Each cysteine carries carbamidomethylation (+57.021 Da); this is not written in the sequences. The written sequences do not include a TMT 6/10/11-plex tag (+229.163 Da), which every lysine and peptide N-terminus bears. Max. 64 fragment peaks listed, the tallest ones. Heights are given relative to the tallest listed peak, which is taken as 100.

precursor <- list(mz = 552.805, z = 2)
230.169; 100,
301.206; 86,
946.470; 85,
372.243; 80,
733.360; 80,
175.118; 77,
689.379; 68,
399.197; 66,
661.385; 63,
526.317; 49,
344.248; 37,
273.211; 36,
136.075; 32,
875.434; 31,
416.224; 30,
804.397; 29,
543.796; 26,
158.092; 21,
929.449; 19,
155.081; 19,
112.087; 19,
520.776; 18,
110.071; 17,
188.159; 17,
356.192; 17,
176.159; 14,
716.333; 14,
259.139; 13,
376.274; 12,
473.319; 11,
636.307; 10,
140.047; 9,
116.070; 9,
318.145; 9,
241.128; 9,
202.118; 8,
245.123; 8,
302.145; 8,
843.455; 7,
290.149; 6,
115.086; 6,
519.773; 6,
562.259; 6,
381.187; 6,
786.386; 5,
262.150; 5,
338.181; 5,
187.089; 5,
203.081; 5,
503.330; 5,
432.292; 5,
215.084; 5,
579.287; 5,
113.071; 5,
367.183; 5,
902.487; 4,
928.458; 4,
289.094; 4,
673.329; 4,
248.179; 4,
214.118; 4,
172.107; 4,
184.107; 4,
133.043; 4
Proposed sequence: AAPGYPGSR [99%]
PTMs: only the fixed ones; Intensity explained: 73%; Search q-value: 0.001; From protein: G-protein coupled receptors family 1 profile domain-containing protein (NEMVEDRAFT_v1g244873, A7SFC6); Location: 387-395; Precursor neutral mass: 1103.595 Da
Interpreted peaks:
230.169; 100 whole tag,
301.206; 86 b1,
946.470; 85 none,
372.243; 80 b2,
733.360; 80 y7,
175.118; 77 y1,
689.379; 68 b5,
399.197; 66 y4-NH3,
661.385; 63 a5,
526.317; 49 b4,
344.248; 37 a2,
273.211; 36 a1,
136.075; 32 imm(Y),
875.434; 31 none,
416.224; 30 y4,
804.397; 29 y8,
543.796; 26 p-H2O++,
158.092; 21 y1-NH3,
929.449; 19 none,
155.081; 19 internal PG,
112.087; 19 imm(R-NH3),
520.776; 18 none,
110.071; 17 none,
188.159; 17 none,
356.192; 17 none,
176.159; 14 none,
716.333; 14 y7-NH3,
259.139; 13 none,
376.274; 12 none,
473.319; 11 none,
636.307; 10 y6,
140.047; 9 none,
116.070; 9 none,
318.145; 9 internal PGY,
241.128; 9 none,
202.118; 8 none,
245.123; 8 y2-NH3,
302.145; 8 y3-NH3,
843.455; 7 b7,
290.149; 6 y5++,
115.086; 6 none,
519.773; 6 none,
562.259; 6 y5-NH3,
381.187; 6 none,
786.386; 5 y8-H2O,
262.150; 5 y2,
338.181; 5 none,
187.089; 5 none,
203.081; 5 none,
503.330; 5 none,
432.292; 5 none,
215.084; 5 none,
579.287; 5 y5,
113.071; 5 none,
367.183; 5 y7++,
902.487; 4 none,
928.458; 4 none,
289.094; 4 none,
673.329; 4 none,
248.179; 4 none,
214.118; 4 none,
172.107; 4 none,
184.107; 4 none,
133.043; 4 none

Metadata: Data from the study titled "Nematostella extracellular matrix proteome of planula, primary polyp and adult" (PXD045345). This one is from Nematostella vectensis. Recorded for this sample: material: decellularized mesoglea (extracellular matrix). Protease for the digest: trypsin. What were the spectra measured on? Q Exactive.